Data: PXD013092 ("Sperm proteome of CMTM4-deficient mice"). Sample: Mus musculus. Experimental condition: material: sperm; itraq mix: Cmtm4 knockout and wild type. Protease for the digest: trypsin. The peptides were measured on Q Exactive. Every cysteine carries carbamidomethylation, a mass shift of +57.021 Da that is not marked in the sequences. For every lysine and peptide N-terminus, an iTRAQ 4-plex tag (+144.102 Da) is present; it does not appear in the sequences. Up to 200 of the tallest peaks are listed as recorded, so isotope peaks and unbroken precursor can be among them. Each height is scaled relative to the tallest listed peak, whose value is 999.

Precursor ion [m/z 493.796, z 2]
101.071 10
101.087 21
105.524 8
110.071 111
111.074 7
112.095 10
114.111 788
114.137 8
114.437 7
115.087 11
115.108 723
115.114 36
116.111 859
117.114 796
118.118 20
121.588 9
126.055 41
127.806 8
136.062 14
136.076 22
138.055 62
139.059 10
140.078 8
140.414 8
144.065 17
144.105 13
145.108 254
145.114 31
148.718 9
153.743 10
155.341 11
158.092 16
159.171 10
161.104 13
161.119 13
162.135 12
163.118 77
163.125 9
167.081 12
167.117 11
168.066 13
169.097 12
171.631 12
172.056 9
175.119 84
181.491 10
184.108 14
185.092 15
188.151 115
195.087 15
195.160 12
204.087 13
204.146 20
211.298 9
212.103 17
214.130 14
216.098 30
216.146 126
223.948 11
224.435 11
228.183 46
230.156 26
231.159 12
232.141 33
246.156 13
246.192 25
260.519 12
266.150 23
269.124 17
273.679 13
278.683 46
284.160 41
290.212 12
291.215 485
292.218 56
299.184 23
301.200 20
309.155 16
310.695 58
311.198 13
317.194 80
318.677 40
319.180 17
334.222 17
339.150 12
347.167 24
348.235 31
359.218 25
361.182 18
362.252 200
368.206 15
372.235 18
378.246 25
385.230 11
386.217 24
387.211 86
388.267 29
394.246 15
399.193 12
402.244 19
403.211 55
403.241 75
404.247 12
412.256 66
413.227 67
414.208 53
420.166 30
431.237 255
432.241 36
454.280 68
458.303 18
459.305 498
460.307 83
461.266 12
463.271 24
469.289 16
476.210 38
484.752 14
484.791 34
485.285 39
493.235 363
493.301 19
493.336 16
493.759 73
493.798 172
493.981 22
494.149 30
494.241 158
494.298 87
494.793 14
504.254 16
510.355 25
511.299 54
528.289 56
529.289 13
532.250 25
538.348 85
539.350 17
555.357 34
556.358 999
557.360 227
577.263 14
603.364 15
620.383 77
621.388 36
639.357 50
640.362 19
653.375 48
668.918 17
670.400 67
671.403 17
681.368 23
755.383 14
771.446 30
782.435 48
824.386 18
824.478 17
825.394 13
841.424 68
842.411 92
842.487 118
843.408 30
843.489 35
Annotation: 291.215 -> y(1) | 362.252 -> y(2) | 459.305 -> y(3) | 556.358 -> y(4) | 278.683 -> y(4)++ | 670.400 -> y(5) | 771.446 -> y(6) | 216.146 -> b(1) | 317.194 -> b(2) | 431.237 -> b(3) | 528.289 -> b(4) | 538.348 -> y(4)-H2O | 653.375 -> y(5)-NH3 | 299.184 -> b(2)-H2O | 413.227 -> b(3)-H2O | 414.208 -> b(3)-NH3 | 188.151 -> a(1) | 403.241 -> a(3) | 484.791 -> precursor-H2O++ | 485.285 -> precursor-NH3++ | 493.798 -> precursor++ | 169.097 -> internal-PA | 184.108 -> internal-NP-CO | 212.103 -> internal-NP | 216.098 -> internal-TN | 266.150 -> internal-PPA | 309.155 -> internal-NPP | 145.108 -> cleaved tag | 114.111 -> reporter ion | 115.108 -> reporter ion | 115.114 -> reporter ion | 116.111 -> reporter ion | 117.114 -> reporter ion | 118.118 -> reporter ion iso1 | 292.218 -> y(1) iso1 | 404.247 -> a(3) iso1 | 432.241 -> b(3) iso1 | 460.307 -> y(3) iso1 | 529.289 -> b(4) iso1 | 539.350 -> y(4)-H2O iso1 | 557.360 -> y(4) iso1 | 671.403 -> y(5) iso1
Proposed peptide: ATNPPAK, probability 99%
Elemental formula: C38[13C]6H75N11[15N]2O12; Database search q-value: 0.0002; Protein: Mitochondrial pyruvate carrier (Gm4984, A0ABJ3HKL2); Location: 113-119; Species: Mus musculus; Stretches of unproven order: none